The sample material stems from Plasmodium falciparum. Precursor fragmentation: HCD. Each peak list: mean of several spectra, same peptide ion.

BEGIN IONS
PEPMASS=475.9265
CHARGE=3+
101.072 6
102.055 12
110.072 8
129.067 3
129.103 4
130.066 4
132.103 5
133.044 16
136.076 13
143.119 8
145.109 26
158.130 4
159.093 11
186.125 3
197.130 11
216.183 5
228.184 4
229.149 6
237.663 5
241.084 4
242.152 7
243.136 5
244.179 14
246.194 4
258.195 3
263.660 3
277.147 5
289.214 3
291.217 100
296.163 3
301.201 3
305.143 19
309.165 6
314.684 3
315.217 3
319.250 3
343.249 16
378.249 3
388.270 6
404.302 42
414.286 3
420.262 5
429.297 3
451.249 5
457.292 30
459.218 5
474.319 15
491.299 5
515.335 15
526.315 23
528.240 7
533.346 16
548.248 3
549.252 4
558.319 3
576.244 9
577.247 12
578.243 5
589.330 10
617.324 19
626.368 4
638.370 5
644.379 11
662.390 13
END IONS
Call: (itraq4)-VVNC(cam)FEELK(itraq4) (very high, 99%)
Modifications: an iTRAQ 4-plex tag on the N-terminus, carbamidomethylation on C4 and an iTRAQ 4-plex tag on K9
Molecular formula: C58[13C]6H104N14[15N]2O18S
Calculated mass: 1424.7577 Da
Cleavages seen: 8 of 8
Peak identities: y1 at 291.217, y2 at 404.302, y3 at 533.346, y4 at 662.390, b1 at 244.179, b2 at 343.249, b3 at 457.292, b4 at 617.324, y3-H2O at 515.335, y4-H2O at 644.379, a1 at 216.183, a3 at 429.297, a4 at 589.330, internal-EL at 243.136, immonium E at 102.055, immonium C(cam) at 133.044, tag ion at 145.109